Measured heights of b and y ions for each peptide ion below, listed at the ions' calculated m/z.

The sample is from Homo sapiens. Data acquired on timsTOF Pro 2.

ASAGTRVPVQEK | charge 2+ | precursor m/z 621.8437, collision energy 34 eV
503.282:81 = y4+;
544.284:100 = b6+;
643.352:12 = b7+;
839.473:40 = b9+;
956.552:72 = y8+;
967.532:73 = b10+;
1013.574:53 = y9+;
1096.575:35 = b11+

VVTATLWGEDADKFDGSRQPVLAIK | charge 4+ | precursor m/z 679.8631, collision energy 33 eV
300.192:38 = b3+;
331.234:41 = y3+;
444.318:46 = y4+;
534.830:81 = y10++;
592.343:45 = y11++;
729.925:45 = y13++;
787.438:68 = y14++;
822.957:35 = y15++;
853.407:42 = b16++;
880.471:45 = y16++;
924.599:12 = y8+;
944.992:55 = y17++;
973.503:58 = y18++;
974.974:100 = b18++;
1066.542:64 = y19++;
1068.652:28 = y10+;
1123.084:35 = y20++;
1137.063:31 = b21++;
1173.608:40 = y21++;
1183.679:28 = y11+

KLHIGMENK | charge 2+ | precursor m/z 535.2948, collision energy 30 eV
261.156:100 = y2+;
379.245:62 = b3+;
390.198:58 = y3+;
521.239:52 = y4+;
578.260:73 = y5+;
680.391:32 = b6+;
691.344:56 = y6+;
809.434:74 = b7+;
828.403:43 = y7+;
923.477:48 = b8+;
941.487:62 = y8+

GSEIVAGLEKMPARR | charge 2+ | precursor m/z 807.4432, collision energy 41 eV
387.187:34 = b4+;
486.256:44 = b5+;
499.310:44 = y4+;
630.350:27 = y5+;
758.445:21 = y6+;
856.441:100 = b9+;
887.488:15 = y7+;
984.536:57 = b10+;
1000.572:27 = y8+;
1057.594:60 = y9+;
1115.577:22 = b11+;
1128.631:29 = y10+;
1227.699:14 = y11+;
1340.783:27 = y12+;
1439.767:14 = b14+

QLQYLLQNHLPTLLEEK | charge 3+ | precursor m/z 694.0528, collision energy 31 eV
242.150:49 = b2+;
276.155:65 = y2+;
370.208:48 = b3+;
405.198:56 = y3+;
518.282:39 = y4+;
533.272:37 = b4+;
540.308:65 = y9++;
569.804:66 = b9++;
597.330:87 = y10++;
626.346:43 = b10++;
631.366:37 = y5+;
646.356:48 = b5+;
661.359:49 = y11++;
717.901:63 = y12++;
732.414:69 = y6+;
774.443:57 = y13++;
829.467:82 = y7+;
855.975:75 = y14++;
920.004:100 = y15++;
942.551:45 = y8+;
976.546:50 = y16++;
1079.609:42 = y9+;
1193.652:19 = y10+;
1251.684:41 = b10+;
1321.711:51 = y11+

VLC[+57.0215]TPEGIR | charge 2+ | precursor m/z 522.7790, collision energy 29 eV
345.224:42 = y3+;
373.190:50 = b3+;
474.238:53 = b4+;
474.267:50 = y4+;
571.320:100 = y5+;
672.367:16 = y6+;
700.333:37 = b6+;
832.398:66 = y7+;
945.482:43 = y8+

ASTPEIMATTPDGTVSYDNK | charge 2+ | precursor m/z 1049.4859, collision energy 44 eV
376.183:79 = y3+;
486.219:99 = b5+;
599.304:61 = b6+;
626.278:97 = y5+;
725.346:32 = y6+;
730.344:64 = b7+;
801.381:100 = b8+;
826.394:49 = y7+;
883.416:72 = y8+;
902.429:48 = b9+;
1003.477:84 = b10+;
1095.495:91 = y10+;
1100.529:32 = b11+;
1196.543:39 = y11+;
1368.628:24 = y13+;
1499.668:79 = y14+

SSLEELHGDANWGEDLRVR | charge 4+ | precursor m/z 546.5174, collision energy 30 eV
272.190:15 = y4++;
274.187:13 = y2+;
329.703:19 = y5++;
394.225:18 = y6++;
422.735:15 = y7++;
430.288:9 = y3+;
543.373:19 = y4+;
572.797:16 = y9++;
608.315:11 = y10++;
658.399:7 = y5+;
659.325:11 = b6+;
665.829:22 = y11++;
694.339:100 = y12++;
762.869:18 = y13++;
763.331:3 = b14++;
787.442:9 = y6+;
819.411:11 = y14++;
844.464:8 = y7+;
883.932:5 = y15++;
948.453:11 = y16++;
1004.995:9 = y17++;
1030.543:4 = y8+;
1153.512:4 = b11+

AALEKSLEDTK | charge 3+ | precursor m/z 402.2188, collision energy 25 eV
248.160:56 = y2+;
363.187:52 = y3+;
385.208:46 = b4+;
410.724:59 = y7++;
492.230:56 = y4+;
531.787:90 = y9++;
567.306:62 = y10++;
605.314:40 = y5+;
692.346:100 = y6+;
820.441:28 = y7+;
949.484:24 = y8+;
957.489:22 = b9+